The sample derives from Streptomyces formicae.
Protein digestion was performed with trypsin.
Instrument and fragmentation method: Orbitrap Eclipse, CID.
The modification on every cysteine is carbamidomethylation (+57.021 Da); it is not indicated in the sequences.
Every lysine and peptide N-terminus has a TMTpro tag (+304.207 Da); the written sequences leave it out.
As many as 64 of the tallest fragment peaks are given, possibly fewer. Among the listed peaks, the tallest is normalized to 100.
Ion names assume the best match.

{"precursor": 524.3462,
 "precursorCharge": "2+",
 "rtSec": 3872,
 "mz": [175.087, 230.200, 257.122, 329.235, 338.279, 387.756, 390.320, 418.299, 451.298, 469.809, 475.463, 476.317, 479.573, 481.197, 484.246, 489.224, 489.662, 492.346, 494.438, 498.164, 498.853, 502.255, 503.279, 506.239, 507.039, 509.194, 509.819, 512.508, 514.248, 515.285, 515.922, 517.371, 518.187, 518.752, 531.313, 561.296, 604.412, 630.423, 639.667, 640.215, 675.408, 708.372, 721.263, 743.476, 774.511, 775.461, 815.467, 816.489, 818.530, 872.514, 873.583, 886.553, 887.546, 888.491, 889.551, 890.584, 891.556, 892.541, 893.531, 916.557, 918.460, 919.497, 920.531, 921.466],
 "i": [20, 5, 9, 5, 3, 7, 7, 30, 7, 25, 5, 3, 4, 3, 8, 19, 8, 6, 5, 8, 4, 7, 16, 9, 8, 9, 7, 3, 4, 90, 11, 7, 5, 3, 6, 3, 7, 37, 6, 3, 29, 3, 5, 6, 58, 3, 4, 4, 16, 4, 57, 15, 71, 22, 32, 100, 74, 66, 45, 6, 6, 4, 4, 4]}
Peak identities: 531.31: y5; 418.30: b1 +I; 517.37: b2 +V; 604.41: b3 +S; 774.51: b5 +AV; 873.58: b6 +V; 390.32: a1
Sequences that fit:
- IVSAVVR [0.99]
PTMs: only the fixed ones; Theoretical neutral mass: 1046.6773 Da; Error: +0.6 ppm; Bond coverage: 5 of 6; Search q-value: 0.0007; Protein match: Ribosomal RNA small subunit methyltransferase H (rsmH, A0A291Q5L5)